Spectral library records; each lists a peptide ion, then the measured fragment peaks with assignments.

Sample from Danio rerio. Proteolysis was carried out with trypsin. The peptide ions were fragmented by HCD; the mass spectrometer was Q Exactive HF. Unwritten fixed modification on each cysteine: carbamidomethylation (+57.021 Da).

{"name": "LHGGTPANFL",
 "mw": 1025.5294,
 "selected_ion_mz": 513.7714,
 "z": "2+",
 "mz": [110.072,120.072,120.081,129.103,130.066,130.087,132.102,136.076,143.119,147.113,159.092,169.098,169.133,173.129,175.120,185.165,197.129,201.124,212.103,213.495,213.520,221.093,234.124,247.108,251.150,279.171,282.152,283.142,285.643,314.150,334.139,353.156,382.679,385.189,391.192,391.686,396.676,405.187,446.226,447.222,448.228,466.243,471.293,496.289,531.257,544.274,553.247,566.303,572.342,619.359,623.321,634.334,659.352,685.425,694.352,720.372,730.354,732.440,748.375,787.404,788.417,807.439,864.453,895.451],
 "y": [19,3,100,30,3,4,6,36,4,7,4,3,3,4,9,3,3,5,4,8,4,5,9,5,9,12,14,7,5,4,7,3,3,3,4,3,3,6,4,6,9,16,12,4,3,3,3,3,5,16,10,10,19,8,11,3,5,5,27,3,3,4,8,3],
 "assignment": ["H immonium","","F immonium","","","","y1","","","","","PA internal","","","","","","","","","","","","","b2","y2","b6++","PAN internal","","","","HGGT internal","","","","","","","","y4-NH3","b9++","b5","","","","y5-NH3","","","","","","b7","","","","","b8-H2O","","b8","","","","","b9"]}
How sure: very high

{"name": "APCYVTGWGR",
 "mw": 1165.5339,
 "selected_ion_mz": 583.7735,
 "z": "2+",
 "mz": [110.072,120.081,129.103,130.086,133.043,136.076,141.103,144.065,147.113,159.092,159.113,169.097,169.134,173.129,175.119,186.124,187.108,187.144,189.087,197.129,199.072,201.034,201.123,212.806,217.082,218.059,219.080,231.113,233.132,258.091,261.128,264.084,305.161,309.174,329.126,357.701,374.210,421.154,474.230,475.242,545.267,548.257,566.278,574.300,574.790,576.289,579.313,589.264,617.344,620.784,656.336,658.346,670.323,675.357,687.827,714.394,776.393,838.420,873.399,877.456,980.502,991.495,998.457,1104.589],
 "y": [34,56,62,19,23,91,42,32,37,15,57,25,33,14,44,13,23,22,31,15,15,14,14,46,27,15,13,13,39,21,15,21,13,23,21,59,13,15,14,17,35,60,20,20,22,61,22,13,100,14,15,29,13,55,13,85,17,65,15,41,33,19,66,17],
 "assignment": ["","","","","C(cam) immonium","Y immonium","a2","","","W immonium","","b2","","","y1","","","","","","","","","","","","","","","","","","","","b3","","","PCY internal","","y4","","y9++","","","","y5","","","","","","","","y6","","","","y7","","","","","y8",""]}
How sure: very high